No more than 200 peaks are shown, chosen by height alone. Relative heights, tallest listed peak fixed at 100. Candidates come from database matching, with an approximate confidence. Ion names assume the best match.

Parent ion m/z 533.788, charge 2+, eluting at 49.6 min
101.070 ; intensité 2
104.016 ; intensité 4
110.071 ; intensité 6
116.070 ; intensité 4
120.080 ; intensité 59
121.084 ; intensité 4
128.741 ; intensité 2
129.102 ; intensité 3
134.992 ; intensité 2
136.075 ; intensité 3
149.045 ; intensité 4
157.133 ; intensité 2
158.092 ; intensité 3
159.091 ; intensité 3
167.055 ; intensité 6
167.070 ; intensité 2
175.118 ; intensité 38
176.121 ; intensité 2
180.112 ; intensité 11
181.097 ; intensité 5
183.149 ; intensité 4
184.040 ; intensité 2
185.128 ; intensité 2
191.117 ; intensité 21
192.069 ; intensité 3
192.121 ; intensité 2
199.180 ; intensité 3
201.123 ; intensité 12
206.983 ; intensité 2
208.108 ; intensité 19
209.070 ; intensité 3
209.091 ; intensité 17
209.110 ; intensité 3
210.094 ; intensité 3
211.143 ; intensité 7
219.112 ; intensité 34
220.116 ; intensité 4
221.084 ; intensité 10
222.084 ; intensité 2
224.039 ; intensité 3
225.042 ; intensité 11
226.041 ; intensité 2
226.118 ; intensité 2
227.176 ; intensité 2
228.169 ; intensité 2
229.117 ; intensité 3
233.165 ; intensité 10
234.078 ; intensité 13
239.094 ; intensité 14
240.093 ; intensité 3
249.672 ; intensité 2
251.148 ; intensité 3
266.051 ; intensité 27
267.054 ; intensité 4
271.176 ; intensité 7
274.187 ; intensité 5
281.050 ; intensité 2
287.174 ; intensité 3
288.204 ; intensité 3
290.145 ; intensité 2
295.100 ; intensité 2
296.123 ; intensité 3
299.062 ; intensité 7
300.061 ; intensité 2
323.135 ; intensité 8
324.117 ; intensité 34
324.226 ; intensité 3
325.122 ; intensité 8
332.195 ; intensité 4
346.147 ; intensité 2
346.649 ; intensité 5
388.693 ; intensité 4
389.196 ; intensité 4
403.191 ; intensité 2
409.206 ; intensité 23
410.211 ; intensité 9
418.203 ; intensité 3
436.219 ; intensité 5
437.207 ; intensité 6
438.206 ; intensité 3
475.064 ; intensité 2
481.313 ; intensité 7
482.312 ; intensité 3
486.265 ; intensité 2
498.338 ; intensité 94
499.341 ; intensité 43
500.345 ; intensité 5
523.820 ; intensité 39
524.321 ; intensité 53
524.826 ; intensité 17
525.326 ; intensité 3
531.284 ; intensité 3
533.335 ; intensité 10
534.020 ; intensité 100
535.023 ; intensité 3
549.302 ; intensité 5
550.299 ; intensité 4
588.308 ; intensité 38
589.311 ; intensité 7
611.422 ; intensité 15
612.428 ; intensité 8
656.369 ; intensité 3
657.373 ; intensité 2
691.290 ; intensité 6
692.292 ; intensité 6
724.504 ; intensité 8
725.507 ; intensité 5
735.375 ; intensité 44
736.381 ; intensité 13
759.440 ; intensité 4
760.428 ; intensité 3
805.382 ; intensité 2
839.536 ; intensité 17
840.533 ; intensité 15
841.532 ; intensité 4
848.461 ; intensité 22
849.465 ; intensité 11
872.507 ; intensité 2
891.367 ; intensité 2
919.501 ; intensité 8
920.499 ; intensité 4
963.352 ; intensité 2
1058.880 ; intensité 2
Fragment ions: immonium Q at 101.070, immonium F at 120.080, immonium F iso1 at 121.084, y1-17 at 158.092, y1 at 175.118, y1 iso1 at 176.121, a2 at 191.117, a2 iso1 at 192.121, b2 at 219.112, b2 iso1 at 220.116, y2 at 290.145, b3 at 332.195, y3 at 418.203, y4 at 531.284, y5 at 588.308, y5 iso1 at 589.311, y6 at 735.375, y6 iso1 at 736.381, y7 at 848.461, y7 iso1 at 849.465, y8 at 919.501, y8 iso1 at 920.499
ID: FALFGLQDR, 99%
Theoretical neutral mass: 1065.5607 Da; Explained intensity: 27%; Bonds covered: 8 of 8; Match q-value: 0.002; Precursor neutral mass: 1065.561 Da; Termini: one end was not made by the enzyme; Residues the ladder does not order: none

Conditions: Proteins were subjected to digestion with trypsin. MS used: Q Exactive HF.